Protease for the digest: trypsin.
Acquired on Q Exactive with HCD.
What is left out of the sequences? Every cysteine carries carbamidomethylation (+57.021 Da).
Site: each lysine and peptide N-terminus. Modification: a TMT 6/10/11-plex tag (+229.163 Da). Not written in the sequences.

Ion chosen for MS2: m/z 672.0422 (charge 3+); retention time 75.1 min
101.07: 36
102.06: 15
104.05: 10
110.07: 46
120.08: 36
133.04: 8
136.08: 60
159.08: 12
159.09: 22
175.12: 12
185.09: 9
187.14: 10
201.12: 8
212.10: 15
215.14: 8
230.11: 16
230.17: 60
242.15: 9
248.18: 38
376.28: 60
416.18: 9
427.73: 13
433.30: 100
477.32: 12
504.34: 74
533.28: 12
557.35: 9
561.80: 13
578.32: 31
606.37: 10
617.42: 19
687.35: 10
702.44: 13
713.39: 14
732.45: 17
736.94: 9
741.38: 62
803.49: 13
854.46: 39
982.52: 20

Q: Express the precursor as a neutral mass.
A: Multiplying (m/z − 1.00728) by 3 gives a neutral mass of 2013.105 Da.

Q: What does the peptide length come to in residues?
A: 15 amino acid residues.

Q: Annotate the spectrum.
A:
mz,ion
376.28,y1
433.30,y2
504.34,y3
617.42,y4
732.45,y5
803.49,y6
578.32,b3
741.38,b4
854.46,b5
982.52,b6
713.39,a4
159.08,internal TG
212.10,internal QT-H2O
230.11,internal QT
242.15,internal LQ
101.07,Q immonium
120.08,F immonium
136.08,Y immonium
230.17,intact tag

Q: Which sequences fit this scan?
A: {"FSNYLQTGAADLAGK": 0.99}

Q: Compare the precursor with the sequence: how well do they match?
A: Error +5.5 ppm vs. calculated m/z 672.0385.

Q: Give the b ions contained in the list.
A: b3, b4, b5 and b6.

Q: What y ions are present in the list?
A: y1, y2, y3, y4, y5 and y6.